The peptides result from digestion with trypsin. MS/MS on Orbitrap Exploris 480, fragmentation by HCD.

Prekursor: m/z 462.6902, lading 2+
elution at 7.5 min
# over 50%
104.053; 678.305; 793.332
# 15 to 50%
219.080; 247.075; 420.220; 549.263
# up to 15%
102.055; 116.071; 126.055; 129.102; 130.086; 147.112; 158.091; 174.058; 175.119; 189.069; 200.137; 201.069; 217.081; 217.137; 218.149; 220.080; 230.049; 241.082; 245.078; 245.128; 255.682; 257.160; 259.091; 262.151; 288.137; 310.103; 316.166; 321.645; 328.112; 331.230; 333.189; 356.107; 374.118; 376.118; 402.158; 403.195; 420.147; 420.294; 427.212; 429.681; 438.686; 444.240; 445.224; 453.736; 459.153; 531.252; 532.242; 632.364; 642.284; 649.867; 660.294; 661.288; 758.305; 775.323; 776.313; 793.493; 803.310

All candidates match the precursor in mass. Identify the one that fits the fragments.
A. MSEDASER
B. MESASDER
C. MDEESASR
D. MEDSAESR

C fits best. Number of matched b and y ions: 3 for A, 2 for B, 9 for C and 5 for D.

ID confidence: high
Matched peaks: 102.055 = E immonium | 104.053 = M immonium | 158.091 = y_1-NH3 | 175.119 = y_1 | 217.081 = internal-ES | 219.080 = a_2 | 241.082 = internal-EE-H2O | 245.078 = internal-DE | 245.128 = y_2-NH3 | 247.075 = b_2 | 259.091 = internal-EE | 262.151 = y_2 | 333.189 = y_3 | 356.107 = internal-DEE-H2O | 374.118 = internal-DEE | 376.118 = b_3 | 403.195 = y_4-NH3 | 420.220 = y_4 | 531.252 = y_5-H2O | 549.263 = y_5 | 660.294 = y_6-H2O | 678.305 = y_6 | 775.323 = y_7-H2O | 776.313 = y_7-NH3 | 793.332 = y_7